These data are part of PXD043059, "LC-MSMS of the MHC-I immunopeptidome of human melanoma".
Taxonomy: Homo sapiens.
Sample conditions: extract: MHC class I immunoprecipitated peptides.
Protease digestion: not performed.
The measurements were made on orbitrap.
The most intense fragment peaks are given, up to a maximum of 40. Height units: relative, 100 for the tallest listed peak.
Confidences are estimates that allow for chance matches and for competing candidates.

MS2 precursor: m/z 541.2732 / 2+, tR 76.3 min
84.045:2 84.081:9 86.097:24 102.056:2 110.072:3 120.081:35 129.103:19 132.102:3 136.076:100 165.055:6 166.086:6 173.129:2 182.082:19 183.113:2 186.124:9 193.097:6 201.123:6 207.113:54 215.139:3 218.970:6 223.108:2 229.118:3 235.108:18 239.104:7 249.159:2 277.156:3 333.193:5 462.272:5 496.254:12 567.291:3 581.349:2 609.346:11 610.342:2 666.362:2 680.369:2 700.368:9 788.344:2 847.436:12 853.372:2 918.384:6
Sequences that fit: {"YAFGKYLGY": 0.99}
Monoisotopic mass: 1080.5280 Da; Species: Homo sapiens; Neutral mass: 1080.532 Da; Order taken from the database: Y1-A2, G4-K5, Y6-L7
Peak labels: imm(K-NH3) = 84.081, imm(L/I) = 86.097, imm(F) = 120.081, imm(Y) = 136.076, y1 = 182.082, int(GK) = 186.124, a2 = 207.113, b2 = 235.108, y2 = 239.104, int(YL-CO) = 249.159, int(YL) = 277.156, int(FGK) = 333.193, int(GKYL) = 462.272, int(FGKY) = 496.254, b5 = 567.291, y6 = 700.368, y7 = 847.436